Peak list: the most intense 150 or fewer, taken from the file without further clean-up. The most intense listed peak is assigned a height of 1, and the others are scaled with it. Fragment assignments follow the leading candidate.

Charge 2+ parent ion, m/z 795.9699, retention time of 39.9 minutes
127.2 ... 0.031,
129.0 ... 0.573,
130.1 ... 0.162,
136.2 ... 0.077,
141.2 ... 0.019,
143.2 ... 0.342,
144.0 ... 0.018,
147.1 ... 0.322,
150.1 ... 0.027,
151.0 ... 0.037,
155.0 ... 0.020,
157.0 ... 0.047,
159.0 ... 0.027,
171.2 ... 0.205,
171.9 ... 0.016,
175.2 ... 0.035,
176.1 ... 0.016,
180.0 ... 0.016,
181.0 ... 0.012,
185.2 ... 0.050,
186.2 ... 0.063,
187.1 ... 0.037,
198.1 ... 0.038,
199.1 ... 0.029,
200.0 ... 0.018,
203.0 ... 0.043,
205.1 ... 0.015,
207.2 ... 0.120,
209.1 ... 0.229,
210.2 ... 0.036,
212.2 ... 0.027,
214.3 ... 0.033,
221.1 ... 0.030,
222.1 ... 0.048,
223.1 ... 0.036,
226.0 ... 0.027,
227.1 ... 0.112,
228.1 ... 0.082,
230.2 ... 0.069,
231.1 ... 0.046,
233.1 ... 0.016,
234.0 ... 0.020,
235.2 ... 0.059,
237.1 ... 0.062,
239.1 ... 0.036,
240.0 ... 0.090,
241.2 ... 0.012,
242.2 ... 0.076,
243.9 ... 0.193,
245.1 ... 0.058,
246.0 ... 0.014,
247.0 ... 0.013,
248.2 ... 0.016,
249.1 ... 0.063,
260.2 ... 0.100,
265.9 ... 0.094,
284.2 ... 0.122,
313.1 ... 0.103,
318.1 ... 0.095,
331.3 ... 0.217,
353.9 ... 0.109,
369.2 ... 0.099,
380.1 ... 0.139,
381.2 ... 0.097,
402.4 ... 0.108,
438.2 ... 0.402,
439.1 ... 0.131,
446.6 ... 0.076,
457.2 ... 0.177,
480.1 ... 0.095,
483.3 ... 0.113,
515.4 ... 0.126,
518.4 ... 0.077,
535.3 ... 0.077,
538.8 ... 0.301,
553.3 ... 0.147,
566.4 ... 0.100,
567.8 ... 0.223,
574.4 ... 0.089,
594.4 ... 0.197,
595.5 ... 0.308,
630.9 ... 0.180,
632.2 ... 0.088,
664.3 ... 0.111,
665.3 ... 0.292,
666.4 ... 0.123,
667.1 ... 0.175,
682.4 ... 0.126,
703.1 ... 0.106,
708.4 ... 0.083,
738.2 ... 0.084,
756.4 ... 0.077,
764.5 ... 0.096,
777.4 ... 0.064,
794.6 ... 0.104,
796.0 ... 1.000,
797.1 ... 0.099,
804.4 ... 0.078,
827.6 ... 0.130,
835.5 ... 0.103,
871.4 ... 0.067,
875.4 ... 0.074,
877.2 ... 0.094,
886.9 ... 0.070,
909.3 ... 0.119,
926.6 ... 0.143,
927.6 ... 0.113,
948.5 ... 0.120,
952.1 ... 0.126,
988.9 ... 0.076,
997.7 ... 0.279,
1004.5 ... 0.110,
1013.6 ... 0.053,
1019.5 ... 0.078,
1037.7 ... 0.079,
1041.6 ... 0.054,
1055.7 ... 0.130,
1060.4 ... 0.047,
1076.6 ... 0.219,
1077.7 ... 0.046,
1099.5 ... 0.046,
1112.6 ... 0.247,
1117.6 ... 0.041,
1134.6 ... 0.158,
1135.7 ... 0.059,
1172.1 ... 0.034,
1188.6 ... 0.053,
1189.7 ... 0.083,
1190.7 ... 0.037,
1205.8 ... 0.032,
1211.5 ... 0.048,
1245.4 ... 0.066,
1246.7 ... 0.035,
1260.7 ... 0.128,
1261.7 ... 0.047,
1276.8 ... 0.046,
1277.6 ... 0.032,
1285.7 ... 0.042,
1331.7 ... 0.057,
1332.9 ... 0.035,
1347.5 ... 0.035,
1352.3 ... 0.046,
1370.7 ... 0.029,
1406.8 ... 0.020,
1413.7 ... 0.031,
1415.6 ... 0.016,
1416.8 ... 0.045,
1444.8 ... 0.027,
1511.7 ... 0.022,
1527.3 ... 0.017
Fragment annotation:
ion	m/z
y1	147.1
y2	260.2
y3	331.3
y4	402.4
y5	515.4
y8	827.6
y9	926.6
y10	997.7
y11	1134.6
y11++	567.8
y12	1205.8
y13	1276.8
b2	186.2
b5	457.2
b6	594.4
b7	665.3
b8	764.5
b9	835.5
b10	948.5
b11	1076.6
b11++	538.8
b12	1189.7
b12++	595.5
b13	1260.7
b13++	630.9
b14	1331.7
b15	1444.8
y1-H2O	129.0
y2-H2O	242.2
y11-NH3	1117.6
b4-NH3	369.2
b7 13C	666.4
b11 13C	1077.7
y11 13C	1135.7
b12 13C	1190.7
b13 13C	1261.7
b14 13C	1332.9
Likeliest peptide: GKEAAHAVALQIAALK
Certainty: 0.99
PTMs: none
Chemical formula: C71H123N21O20
Theoretical neutral mass: 1589.9253 Da
Mass error: -0.0 ppm
Bonds covered: 14 of 15
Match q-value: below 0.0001
Protein: Elongation factor Ts (tsf, A0QVB9)
Residues: 173-188
Organism: Mycolicibacterium smegmatis
Precursor neutral mass: 1589.925 Da
Order not fixed by the main ion series: G1-K2

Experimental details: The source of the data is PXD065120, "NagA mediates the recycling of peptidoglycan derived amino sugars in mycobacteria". Species of origin: Mycolicibacterium smegmatis. Conditions of this sample: material: whole cells; medium: Middlebrook 7H9; time: mid-exponential phase (OD600 0.8); genotype: nagA deletion mutant. Digestion of the proteins employed trypsin. The spectra were recorded on Orbitrap Fusion. MS2 resolution: low (0.5 m/z tolerance).